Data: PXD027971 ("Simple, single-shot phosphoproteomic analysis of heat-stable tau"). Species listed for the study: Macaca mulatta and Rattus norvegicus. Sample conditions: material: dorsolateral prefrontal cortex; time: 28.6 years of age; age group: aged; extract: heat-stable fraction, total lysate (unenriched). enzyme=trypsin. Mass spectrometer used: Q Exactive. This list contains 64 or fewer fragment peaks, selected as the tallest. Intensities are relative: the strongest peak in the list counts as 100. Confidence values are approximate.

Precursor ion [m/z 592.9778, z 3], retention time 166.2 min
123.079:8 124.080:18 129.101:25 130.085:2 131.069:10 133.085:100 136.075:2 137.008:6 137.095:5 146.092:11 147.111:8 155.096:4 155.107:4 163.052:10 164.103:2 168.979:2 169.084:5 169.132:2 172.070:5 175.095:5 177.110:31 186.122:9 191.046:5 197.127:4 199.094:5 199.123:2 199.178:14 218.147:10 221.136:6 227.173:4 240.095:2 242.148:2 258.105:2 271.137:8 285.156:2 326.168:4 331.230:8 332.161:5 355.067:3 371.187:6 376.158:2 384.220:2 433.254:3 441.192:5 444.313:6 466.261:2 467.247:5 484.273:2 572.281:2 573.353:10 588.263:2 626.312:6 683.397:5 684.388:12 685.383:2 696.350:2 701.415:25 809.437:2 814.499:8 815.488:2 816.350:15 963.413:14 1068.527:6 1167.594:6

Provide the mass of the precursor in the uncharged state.
1775.912 Da, where the mass equals 3 times (m/z − 1.00728).

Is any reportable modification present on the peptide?
Nope.

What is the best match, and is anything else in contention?
SCGKPVEDFIQELLAK 99%

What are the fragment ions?
- 129.101: y1-H2O
- 130.085: y1-NH3
- 147.111: y1
- 163.052: a2
- 191.046: b2
- 218.147: y2
- 326.168: internal PVE
- 331.230: y3
- 371.187: internal IQE
- 376.158: b4
- 441.192: internal PVED
- 444.313: y4
- 484.273: internal IQEL
- 572.281: b6
- 573.353: y5
- 588.263: internal PVEDF
- 683.397: y6-H2O
- 684.388: y6-NH3
- 701.415: y6
- 814.499: y7
- 816.350: b8
- 963.413: b9

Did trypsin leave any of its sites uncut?
No, none.

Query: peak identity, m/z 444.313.
The peak at m/z 444.313 is the ion y4, which here means the last 4 residues (LLAK), charge 1+.

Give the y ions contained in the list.
y1, y2, y3, y4, y5, y6 and y7.